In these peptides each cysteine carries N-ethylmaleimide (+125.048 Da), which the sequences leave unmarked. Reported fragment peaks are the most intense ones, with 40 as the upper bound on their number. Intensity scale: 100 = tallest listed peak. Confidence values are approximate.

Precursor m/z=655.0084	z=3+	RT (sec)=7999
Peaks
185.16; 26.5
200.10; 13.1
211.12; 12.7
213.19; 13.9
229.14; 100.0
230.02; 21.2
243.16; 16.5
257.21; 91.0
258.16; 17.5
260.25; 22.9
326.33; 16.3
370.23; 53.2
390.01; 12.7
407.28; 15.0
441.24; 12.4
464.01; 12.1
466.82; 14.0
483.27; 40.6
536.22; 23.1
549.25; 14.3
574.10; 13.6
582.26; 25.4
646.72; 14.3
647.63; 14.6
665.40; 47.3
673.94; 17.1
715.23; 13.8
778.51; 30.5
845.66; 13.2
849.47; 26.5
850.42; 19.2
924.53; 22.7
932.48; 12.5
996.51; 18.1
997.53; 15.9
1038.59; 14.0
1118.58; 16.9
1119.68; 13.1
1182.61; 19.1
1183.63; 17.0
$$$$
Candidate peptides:
#1 [Acetyl]-DVLLVAQGEM[Oxidation]ALEEFLK (confidence 0.90)
Modifications: acetylation on the N-terminus and oxidation on M10; Precursor mass error: +0.7 ppm; Backbone bonds with an ion: 12 of 16; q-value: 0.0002
Peak identities:
229.14	a2
243.16	y2-NH3
257.21	b2
260.25	y2
370.23	b3
390.01	y6^2
407.28	y3
483.27	b4
536.22	y4
582.26	b5
665.40	y5
778.51	y6
849.47	y7
996.51	y8
1182.61	y10
1183.63	y10 M+1

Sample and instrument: Species listed for the study: Homo sapiens and Mus musculus. Sample conditions: extract: in-gel tryptic digest. enzyme=trypsin. The instrument was Orbitrap Fusion Lumos, and the fragmentation method was HCD. MS2 resolution: low (0.5 m/z tolerance).